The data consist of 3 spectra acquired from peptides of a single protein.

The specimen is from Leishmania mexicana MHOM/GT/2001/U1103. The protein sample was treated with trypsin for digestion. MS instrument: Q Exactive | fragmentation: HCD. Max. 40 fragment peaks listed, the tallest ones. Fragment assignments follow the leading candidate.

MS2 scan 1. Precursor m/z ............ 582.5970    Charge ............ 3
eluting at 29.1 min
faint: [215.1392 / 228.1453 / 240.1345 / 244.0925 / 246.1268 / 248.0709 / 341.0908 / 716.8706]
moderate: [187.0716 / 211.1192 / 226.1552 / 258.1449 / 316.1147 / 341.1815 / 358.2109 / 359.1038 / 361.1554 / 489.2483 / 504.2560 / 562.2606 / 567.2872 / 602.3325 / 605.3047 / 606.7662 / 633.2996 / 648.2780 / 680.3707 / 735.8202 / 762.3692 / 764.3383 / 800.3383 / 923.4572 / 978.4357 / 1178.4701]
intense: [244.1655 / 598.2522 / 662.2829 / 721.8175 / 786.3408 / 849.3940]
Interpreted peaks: 228.1453 = b2, 504.2560 = b4, 633.2996 = b5, 764.3383 = b6, 598.2522 = b9²⁺, 662.2829 = b10²⁺, 735.8202 = b11²⁺, 800.3383 = b12²⁺, 258.1449 = y2-H2O, 211.1192 = b2-NH3, 1178.4701 = b9-NH3, 605.3047 = a5, 562.2606 = RFEE internal
First choice: ARFEEMC[Carbamidomethyl]RDQFEK (secure)
Looks chimeric with: DAESC[Carbamidomethyl]IMNPK/2 at m/z 582.76, with 187.0716 = b2, 244.1655 = y2, 316.1147 = b3, 358.2109 = y3, 489.2483 = y4, 602.3325 = y5, 762.3692 = y6, 849.3940 = y7, 978.4357 = y8

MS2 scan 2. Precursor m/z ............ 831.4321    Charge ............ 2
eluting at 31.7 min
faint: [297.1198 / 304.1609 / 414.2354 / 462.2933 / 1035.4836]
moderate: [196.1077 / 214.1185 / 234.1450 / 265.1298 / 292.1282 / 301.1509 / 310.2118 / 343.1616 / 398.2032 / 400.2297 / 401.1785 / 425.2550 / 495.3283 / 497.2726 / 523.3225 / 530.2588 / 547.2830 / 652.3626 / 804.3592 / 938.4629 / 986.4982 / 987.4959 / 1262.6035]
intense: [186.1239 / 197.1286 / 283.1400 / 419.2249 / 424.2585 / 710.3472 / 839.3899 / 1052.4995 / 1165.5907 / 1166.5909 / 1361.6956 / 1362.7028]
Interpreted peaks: 234.1450 = y2, 419.2249 = y4, 547.2830 = y5, 710.3472 = y6, 839.3899 = y7, 938.4629 = y8, 1052.4995 = y9, 1165.5907 = y10, 1361.6956 = y12, 301.1509 = b3, 398.2032 = b4, 497.2726 = b5, 530.2588 = y5-NH3, 1035.4836 = y9-NH3, 283.1400 = b3-H2O, 186.1239 = GK internal, 197.1286 = PV internal, 214.1185 = NV internal, 292.1282 = YQ internal, 310.2118 = PVI internal, 343.1616 = NVE internal, 401.1785 = QGQS internal, 424.2585 = PVIN internal, 523.3225 = PVINV internal, 652.3626 = PVINVE internal, 1166.5909 = y10 iso1, 1362.7028 = y12 iso1
First choice: DGKPVINVEYQGQSK (secure)

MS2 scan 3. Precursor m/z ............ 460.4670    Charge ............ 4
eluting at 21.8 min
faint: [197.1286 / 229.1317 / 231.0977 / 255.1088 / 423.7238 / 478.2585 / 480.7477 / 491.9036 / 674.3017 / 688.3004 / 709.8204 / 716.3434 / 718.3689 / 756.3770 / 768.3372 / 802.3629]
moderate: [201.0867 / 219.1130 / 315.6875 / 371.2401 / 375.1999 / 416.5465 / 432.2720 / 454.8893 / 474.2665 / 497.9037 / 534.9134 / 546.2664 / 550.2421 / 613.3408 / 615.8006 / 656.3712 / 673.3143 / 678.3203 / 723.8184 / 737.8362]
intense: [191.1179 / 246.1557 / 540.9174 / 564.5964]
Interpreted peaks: 246.1557 = y2, 375.1999 = y3, 474.2665 = y4, 315.6875 = y5²⁺, 423.7238 = y7²⁺, 480.7477 = y8²⁺, 546.2664 = y9²⁺, 416.5465 = y10³⁺, 454.8893 = y11³⁺, 497.9037 = y12³⁺, 540.9174 = y13³⁺, 564.5964 = y14³⁺, 219.1130 = b2, 229.1317 = y2-NH3, 613.3408 = y5-NH3, 615.8006 = y10-NH3²⁺, 673.3143 = y11-NH3²⁺, 737.8362 = y12-NH3²⁺, 802.3629 = y13-NH3²⁺, 723.8184 = b12-H2O²⁺, 191.1179 = a2, 201.0867 = AE internal
First choice: FAEEDRMNSERVEAR (secure)

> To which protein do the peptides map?
Heat shock 70 kDa protein (LMXM_26_1240, E9AYA3).

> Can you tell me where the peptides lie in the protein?
DGKPVINVEYQGQSK (98-112), ARFEEMCRDQFEK (301-313), FAEEDRMNSERVEAR (526-540).

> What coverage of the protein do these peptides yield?
Out of 641 residues, 43; that is 7%.